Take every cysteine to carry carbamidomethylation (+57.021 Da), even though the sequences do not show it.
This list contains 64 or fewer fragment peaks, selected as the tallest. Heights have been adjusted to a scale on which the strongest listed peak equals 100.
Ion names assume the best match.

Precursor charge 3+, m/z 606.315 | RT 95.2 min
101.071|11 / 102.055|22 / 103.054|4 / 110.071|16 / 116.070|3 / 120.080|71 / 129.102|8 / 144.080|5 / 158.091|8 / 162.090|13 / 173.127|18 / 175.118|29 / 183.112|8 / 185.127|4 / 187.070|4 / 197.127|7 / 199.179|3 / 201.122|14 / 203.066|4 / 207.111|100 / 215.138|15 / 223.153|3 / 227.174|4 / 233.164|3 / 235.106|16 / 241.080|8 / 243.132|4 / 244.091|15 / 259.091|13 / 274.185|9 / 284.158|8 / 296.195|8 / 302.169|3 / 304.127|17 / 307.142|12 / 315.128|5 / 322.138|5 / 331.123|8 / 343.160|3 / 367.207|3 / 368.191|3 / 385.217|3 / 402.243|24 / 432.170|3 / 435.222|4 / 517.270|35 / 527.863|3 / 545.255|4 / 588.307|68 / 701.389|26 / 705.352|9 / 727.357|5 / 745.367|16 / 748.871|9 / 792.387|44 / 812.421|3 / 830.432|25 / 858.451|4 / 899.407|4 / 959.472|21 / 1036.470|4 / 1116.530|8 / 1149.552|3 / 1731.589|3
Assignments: 175.12 (y1), 274.19 (y2), 402.24 (y3), 517.27 (y4), 588.31 (y5), 701.39 (y6), 830.43 (y7), 959.47 (y8), 201.12 (b2), 745.37 (b7), 858.45 (b8), 1116.53 (b10), 158.09 (y1-NH3), 385.22 (y3-NH3), 812.42 (y7-H2O), 183.11 (b2-H2O), 296.20 (b3-H2O), 727.36 (b7-H2O), 173.13 (a2), 284.16 (int SLT-H2O), 302.17 (int SLT), 315.13 (int ADQ), 331.12 (int SDQ), 343.16 (int DQV), 432.17 (int TSDQ), 101.07 (Q immonium), 102.06 (E immonium)
Best hit: ISLTSDQIEELADQVR
ID confidence: confident
Mods: none; Chemical formula: C76H129N21O30; Monoisotopic mass: 1815.9214 Da; Bonds covered: 10 of 15; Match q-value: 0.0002; Order taken from the database: I1-S2, L3-Q7

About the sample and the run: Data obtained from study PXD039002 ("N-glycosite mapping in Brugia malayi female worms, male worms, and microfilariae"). Sample: Brugia malayi. The sample: material: whole worms; time: adult female; treatment: PNGase F deglycosylation in 18O water; extract: total tryptic peptides (no enrichment). The protease used was trypsin. Setup: Q Exactive, HCD.